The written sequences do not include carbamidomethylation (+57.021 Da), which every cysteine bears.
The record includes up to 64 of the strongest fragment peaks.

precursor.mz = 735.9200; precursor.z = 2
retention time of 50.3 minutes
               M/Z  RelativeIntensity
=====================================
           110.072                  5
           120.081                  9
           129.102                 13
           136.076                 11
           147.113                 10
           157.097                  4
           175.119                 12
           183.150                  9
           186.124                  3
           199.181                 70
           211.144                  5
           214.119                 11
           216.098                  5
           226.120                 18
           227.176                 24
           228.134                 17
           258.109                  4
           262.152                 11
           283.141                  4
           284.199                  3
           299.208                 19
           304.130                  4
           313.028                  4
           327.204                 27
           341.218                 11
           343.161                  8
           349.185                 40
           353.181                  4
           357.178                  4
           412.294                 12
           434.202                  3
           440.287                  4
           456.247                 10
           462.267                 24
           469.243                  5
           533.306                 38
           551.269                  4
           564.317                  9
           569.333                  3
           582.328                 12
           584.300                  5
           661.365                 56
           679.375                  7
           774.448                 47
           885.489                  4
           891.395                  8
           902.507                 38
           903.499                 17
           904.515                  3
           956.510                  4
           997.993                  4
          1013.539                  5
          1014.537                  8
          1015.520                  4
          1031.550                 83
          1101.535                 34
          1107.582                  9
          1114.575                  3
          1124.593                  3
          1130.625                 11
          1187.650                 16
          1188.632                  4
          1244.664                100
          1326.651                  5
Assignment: ILGGVEQLQALSSR - 99%
PTMs: none | Precursor mass error: +3.6 ppm | Backbone bonds with an ion: 13 of 13 | Taxon: Homo sapiens
What each peak is: 175.119 y1, 262.152 y2, 349.185 y3, 462.267 y4, 533.306 y5, 661.365 y6, 774.448 y7, 902.507 y8, 1031.550 y9, 1130.625 y10, 1187.650 y11, 1244.664 y12, 679.375 y13^2, 227.176 b2, 284.199 b3, 341.218 b4, 440.287 b5, 569.333 b6, 885.489 y8-NH3, 1013.539 y9-H2O, 199.181 a2, 412.294 a5, 129.102 int(GV-CO), 157.097 int(GV), 214.119 int(GGV), 228.134 int(LGG), 258.109 int(EQ), 327.204 int(LGGV), 343.161 int(GGVE), 357.178 int(VEQ)

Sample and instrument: The sample was sourced from Homo sapiens. Fragmentation | HCD.